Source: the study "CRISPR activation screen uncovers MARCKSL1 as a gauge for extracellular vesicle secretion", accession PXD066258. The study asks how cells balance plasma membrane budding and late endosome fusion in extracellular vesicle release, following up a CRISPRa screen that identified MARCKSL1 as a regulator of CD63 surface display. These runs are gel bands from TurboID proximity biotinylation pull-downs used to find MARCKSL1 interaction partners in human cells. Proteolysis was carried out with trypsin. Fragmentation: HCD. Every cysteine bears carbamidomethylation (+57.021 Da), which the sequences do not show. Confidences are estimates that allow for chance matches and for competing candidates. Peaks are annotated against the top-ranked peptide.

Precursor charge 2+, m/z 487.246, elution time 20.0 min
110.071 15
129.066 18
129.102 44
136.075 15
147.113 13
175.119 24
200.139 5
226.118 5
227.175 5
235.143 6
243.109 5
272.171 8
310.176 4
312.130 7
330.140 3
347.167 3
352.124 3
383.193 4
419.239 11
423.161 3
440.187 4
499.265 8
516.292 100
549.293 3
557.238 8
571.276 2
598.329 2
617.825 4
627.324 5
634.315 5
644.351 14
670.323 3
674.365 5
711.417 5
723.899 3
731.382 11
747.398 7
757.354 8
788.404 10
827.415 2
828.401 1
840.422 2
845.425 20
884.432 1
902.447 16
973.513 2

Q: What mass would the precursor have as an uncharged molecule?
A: (m/z − 1.00728) × 2 = 972.477 Da.

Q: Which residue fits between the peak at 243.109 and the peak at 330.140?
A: The gap is 87.031, which matches serine (S), residue mass 87.032.

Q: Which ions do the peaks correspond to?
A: 175.119: y1 +R, 419.239: y3 +PF, 516.292: y4 +P, 644.351: y5 +Q, 731.382: y6 +S, 788.404: y7 +G, 845.425: y8 +G, 902.447: y9 +G, 129.066: b2 +AG, 243.109: b4 +GG, 330.140: b5 +S, 499.265: y4-NH3, 627.324: y5-NH3, 827.415: y8-H2O, 828.401: y8-NH3, 884.432: y9-H2O, 312.130: b5-H2O, 440.187: b6-H2O, 226.118: int QP

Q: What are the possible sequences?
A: AGGGSQPPFR
Probability: 99%
Alternative assignments: -

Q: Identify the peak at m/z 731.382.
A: The peak at m/z 731.382 comes from y6, that is, the last 6 residues (SQPPFR), charge 1+.

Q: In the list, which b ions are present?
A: b2, b4 and b5.